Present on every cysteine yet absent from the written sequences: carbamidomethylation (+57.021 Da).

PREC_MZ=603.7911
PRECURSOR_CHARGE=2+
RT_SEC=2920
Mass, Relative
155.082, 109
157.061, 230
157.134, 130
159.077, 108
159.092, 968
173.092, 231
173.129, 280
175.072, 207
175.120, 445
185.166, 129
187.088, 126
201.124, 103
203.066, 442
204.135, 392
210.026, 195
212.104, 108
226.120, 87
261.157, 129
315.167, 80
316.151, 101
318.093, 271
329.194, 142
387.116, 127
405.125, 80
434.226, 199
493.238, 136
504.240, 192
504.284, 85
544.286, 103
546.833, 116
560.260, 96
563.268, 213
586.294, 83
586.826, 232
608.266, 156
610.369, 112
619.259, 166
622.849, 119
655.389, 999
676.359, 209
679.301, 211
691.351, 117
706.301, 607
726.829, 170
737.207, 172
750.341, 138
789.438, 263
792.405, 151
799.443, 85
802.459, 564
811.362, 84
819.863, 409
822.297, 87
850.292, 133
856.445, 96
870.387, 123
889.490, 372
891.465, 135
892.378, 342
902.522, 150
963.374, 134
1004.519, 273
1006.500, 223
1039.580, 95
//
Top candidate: SDDSFKAAVE(-18.01)R [70%]
Observed mass: 1205.568 Da
Ions assigned:
a2 175.072
y1 175.120
b2 203.066
b3 318.093
b4-H2O 387.116
b4 405.125
y6 655.389
y7 802.459
y8 889.490
y9 1004.519

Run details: The sample derives from Chlamydomonas reinhardtii. Digestion of the proteins employed trypsin. Spectra from Orbitrap Exploris 480.